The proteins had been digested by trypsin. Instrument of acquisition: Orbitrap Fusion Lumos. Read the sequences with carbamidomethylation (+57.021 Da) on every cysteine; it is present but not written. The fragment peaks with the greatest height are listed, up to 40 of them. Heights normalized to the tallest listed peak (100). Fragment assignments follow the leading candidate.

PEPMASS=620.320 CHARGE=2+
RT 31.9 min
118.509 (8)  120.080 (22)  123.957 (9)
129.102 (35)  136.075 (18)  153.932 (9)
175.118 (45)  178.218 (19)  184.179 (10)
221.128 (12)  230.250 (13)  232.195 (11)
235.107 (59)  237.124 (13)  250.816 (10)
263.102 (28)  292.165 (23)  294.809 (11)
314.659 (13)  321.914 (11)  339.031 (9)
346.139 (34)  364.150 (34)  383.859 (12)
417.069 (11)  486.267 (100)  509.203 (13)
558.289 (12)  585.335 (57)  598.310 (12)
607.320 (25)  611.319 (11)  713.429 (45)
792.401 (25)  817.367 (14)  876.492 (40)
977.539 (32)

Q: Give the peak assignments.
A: 175.12 is y1+, 486.27 is y4+, 585.34 is y5+, 713.43 is y6+, 876.49 is y7+, 977.54 is y8+, 263.10 is b2+, 364.15 is b3+, 346.14 is b3-H2O+, 509.20 is b4-H2O+, 235.11 is a2+, 611.32 is precursor-H2O++, 292.17 is internal-YK, 120.08 is imm. F, 136.08 is imm. Y

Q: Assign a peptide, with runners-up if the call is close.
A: DFTYKVPVDR
Estimated probability: 99%

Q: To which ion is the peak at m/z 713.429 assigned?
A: The signal at m/z 713.429 is annotated y6+: the last 6 residues (KVPVDR), charge 1+.

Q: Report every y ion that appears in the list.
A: y1, y4, y5, y6, y7 and y8.

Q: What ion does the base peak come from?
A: m/z 486.267 is labelled y4+, which refers to the last 4 residues (PVDR), charge 1+.